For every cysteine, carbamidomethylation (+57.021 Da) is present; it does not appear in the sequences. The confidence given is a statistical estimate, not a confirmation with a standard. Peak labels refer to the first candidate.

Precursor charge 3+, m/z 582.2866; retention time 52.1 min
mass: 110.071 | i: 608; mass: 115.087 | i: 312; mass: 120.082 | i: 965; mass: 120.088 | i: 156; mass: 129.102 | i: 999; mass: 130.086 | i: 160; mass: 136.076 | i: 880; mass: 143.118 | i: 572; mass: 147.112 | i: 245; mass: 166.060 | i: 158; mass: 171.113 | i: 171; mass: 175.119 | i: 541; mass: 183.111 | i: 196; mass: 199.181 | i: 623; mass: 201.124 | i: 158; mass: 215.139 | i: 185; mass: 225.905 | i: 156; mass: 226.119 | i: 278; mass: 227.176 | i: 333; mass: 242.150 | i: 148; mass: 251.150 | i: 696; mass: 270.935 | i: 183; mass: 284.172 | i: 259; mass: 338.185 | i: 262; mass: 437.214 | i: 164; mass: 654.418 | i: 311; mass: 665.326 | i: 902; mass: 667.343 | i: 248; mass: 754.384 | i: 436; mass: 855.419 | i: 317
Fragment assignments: y1 +R 175.12; y2 +Y 338.19; y5 +SIE 667.34; y6 +S 754.38; y7 +T 855.42; b2 +LH 251.15; b4 +AD 437.21; b6 +LD 665.33; SI-18 internal 183.11; SI internal 201.12; PQ internal 226.12; imm(H) 110.07; imm(Y) 136.08
Proposed sequence: LHADLDPQTSSIEYR, high, 99%
Modifications: none
Elemental formula: C75H117N21O27
Theoretical neutral mass: 1743.8428 Da
Mass error: -2.8 ppm
Explained intensity: 49%
Protein: Ubiquinone biosynthesis O-methyltransferase, mitochondrial (COQ3, A0A3Q7HDE6)
Protein positions: 170-184
Precursor neutral mass: 1743.838 Da
Residues whose order the peaks leave open: L1-H2, A3-D4, L5-D6, P7-Q8, S11-E13

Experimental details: Taxonomy: Solanum lycopersicum. Protein digestion was performed with trypsin. Mass spectrometer used: Q Exactive.